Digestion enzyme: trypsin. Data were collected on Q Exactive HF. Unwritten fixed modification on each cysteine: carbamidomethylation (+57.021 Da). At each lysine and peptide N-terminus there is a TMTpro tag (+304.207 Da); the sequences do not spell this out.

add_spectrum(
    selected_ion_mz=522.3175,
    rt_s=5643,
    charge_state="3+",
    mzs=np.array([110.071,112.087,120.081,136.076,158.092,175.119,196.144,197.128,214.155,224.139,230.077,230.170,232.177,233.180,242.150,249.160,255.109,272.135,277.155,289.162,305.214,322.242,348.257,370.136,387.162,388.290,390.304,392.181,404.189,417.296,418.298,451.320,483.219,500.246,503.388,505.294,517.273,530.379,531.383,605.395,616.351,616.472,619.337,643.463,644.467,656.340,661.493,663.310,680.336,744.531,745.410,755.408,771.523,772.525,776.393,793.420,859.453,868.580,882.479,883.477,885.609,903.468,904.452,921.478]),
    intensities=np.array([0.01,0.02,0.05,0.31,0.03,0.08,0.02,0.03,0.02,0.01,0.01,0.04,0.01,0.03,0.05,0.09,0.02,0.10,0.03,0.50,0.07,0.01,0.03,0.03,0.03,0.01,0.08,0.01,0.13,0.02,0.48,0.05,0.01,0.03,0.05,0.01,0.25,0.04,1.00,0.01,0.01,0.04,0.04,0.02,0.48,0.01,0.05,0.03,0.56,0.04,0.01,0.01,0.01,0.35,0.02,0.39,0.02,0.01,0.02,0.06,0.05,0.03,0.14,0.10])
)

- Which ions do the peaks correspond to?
  112.087 Imm-R-NH3, 136.076 Imm-Y, 158.092 y1-NH3, 175.119 y1, 214.155 internal-LQ-CO, 230.077 internal-DN, 242.150 internal-LQ, 249.160 internal-LY-CO, 272.135 y2-NH3, 277.155 internal-LY, 289.162 y2, 305.214 intact tag, 387.162 y3-NH3, 390.304 a1, 392.181 internal-YLD, 404.189 y3, 418.298 b1, 500.246 y4-NH3, 503.388 a2, 517.273 y4, 531.383 b2, 616.472 a3, 644.467 b3, 663.310 y5-NH3, 680.336 y5, 744.531 a4, 772.525 b4, 776.393 y6-NH3, 793.420 y6, 868.580 b5-NH3, 885.609 b5, 903.468 y7-H2O, 904.452 y7-NH3, 921.478 y7

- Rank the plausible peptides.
  LLLQLYLDNR 99%

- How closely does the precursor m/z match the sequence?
  The theoretical m/z is 522.3176, which gives an error of -0.2 ppm.

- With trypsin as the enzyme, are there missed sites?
  The peptide contains none.

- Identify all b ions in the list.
  b1, b2, b3, b4 and b5.